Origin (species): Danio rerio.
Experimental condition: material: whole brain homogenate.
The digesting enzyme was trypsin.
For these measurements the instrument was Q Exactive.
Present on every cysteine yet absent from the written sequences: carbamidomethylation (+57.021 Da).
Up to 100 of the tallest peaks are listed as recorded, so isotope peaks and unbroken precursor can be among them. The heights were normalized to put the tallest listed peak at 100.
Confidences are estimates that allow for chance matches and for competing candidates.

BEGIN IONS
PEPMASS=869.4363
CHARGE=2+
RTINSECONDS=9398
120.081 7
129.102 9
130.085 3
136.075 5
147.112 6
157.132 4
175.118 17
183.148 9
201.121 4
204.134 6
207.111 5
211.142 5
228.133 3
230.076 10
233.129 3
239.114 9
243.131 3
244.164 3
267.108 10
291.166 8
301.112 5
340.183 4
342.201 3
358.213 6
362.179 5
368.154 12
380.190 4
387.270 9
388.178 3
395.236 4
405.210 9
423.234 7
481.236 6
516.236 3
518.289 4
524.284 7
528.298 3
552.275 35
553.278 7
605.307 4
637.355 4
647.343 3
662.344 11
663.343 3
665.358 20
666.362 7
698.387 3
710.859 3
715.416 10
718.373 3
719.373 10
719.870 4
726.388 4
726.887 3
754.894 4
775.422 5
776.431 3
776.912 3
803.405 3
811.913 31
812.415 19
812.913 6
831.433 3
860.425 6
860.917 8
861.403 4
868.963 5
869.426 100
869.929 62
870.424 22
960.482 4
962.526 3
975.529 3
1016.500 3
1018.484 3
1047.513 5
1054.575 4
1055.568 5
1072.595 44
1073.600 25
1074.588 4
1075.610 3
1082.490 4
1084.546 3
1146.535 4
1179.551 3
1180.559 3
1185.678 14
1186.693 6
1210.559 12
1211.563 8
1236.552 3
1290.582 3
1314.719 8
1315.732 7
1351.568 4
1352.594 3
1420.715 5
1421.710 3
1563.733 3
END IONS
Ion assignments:
120.081: immonium F
136.075: immonium Y
175.118: y1
230.076: b2
301.112: b3
387.270: y3
698.387: y6-NH3
710.859: y12-NH3++
715.416: y6
719.373: y12++
719.870: y12++ 13C
754.894: y13++
803.405: y14-NH3++
811.913: y14++
812.415: y14++ 13C
812.913: y14++ 13C2
860.425: precursor-H2O++
860.917: precursor-NH3++
869.426: precursor++
869.929: precursor++ 13C
870.424: precursor++ 13C2
960.482: y8-NH3
1047.513: y9-NH3
1236.552: b11
1420.715: y12-NH3
1421.710: y12-NH3 13C
1563.733: b14
Top candidate: DNAPIYSFDGRDVLR
How sure: fairly high, 90%
Modified residues: none
Calculated mass: 1736.8482 Da
Matched intensity: 43%
Protein's organism: Danio rerio
Residues whose order the peaks leave open: P4-D9, G10-R11, V13-L14
Another precursor seems to contribute: AITHELPSLLGSINSGK/2 at m/z 868.98, with y1 147.112, y2 204.134, y3 291.166, y4 405.210, b4 423.234, y5 518.289, b5 552.275, y7 662.344, b6 665.358, y8 775.422, b9 962.526, y11 1072.595, b10 1075.610, y12 1185.678, y13 1314.719